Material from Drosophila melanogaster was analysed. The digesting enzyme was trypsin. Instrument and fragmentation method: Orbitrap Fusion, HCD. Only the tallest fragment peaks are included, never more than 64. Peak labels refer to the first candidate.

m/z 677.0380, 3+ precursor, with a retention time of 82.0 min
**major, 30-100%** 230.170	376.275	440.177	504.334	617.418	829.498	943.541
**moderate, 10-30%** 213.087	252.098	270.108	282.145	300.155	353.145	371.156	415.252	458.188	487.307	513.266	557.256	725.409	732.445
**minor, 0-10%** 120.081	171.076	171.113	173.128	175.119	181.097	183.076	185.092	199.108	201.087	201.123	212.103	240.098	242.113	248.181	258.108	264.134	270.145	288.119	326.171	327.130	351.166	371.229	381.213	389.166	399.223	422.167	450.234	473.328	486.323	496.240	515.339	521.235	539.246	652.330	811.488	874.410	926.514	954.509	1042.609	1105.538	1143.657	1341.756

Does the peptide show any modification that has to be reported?
Yes, report acetylation on the N-terminus and a TMT 6/10/11-plex tag on K17.

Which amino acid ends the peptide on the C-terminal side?
Lysine, i.e. K.

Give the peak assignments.
171.11 int PT-CO
173.13 int TV-CO
181.10 int PT-H2O
183.08 b2-H2O
185.09 int PD-CO
199.11 int PT
201.09 b2
201.12 int TV
212.10 int NP
213.09 int PD
230.17 tag ion
270.11 b3-H2O
282.15 int PTT-H2O
288.12 b3
300.16 int PTT
326.17 int PDL
327.13 int NPD
371.16 b4-H2O
376.28 y1
389.17 b4
399.22 int PTTV
415.25 y5(2+)
458.19 b5-H2O
486.32 y2-H2O
487.31 y2-NH3
504.33 y2
513.27 int PTTVN
557.26 b6-H2O
617.42 y3
732.45 y4
811.49 y5-H2O
829.50 y5
926.51 y6-NH3
943.54 y6
1042.61 y7
1143.66 y8
1341.76 y10

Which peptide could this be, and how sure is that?
1. (+42.01)-ASSTSVIPTTVNPDLQK(+229.16) 99%

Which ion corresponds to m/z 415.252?
It is y5(2+) at m/z 415.252: the last 5 residues (PDLQK), charge 2+.

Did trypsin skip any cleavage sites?
No missed cleavages.